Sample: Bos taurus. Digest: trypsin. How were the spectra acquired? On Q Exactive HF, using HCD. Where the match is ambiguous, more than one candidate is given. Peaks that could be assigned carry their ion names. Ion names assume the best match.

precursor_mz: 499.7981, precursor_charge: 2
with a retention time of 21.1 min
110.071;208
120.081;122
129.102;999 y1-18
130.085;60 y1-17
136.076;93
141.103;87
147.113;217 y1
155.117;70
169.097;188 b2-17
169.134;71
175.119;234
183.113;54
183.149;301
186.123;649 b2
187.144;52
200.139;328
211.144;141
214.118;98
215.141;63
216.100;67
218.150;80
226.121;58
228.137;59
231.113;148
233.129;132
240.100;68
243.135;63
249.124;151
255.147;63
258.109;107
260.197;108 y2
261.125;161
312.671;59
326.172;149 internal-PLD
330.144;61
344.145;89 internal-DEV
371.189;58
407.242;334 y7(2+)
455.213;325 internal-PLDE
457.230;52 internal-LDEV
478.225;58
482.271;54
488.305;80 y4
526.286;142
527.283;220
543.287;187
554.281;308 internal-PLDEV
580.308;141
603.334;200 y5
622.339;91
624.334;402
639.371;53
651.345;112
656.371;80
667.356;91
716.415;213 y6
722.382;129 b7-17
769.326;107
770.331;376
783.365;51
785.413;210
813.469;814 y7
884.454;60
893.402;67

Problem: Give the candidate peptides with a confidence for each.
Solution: GKPLDEVLK
Estimated probability: 99%

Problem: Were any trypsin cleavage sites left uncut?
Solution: Missed sites: 0.

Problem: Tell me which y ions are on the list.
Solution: y1, y2, y4, y5, y6 and y7.

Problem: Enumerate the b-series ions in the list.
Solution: b2.

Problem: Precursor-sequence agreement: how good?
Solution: The theoretical value, m/z 499.7977, yields a relative error of +0.9 ppm.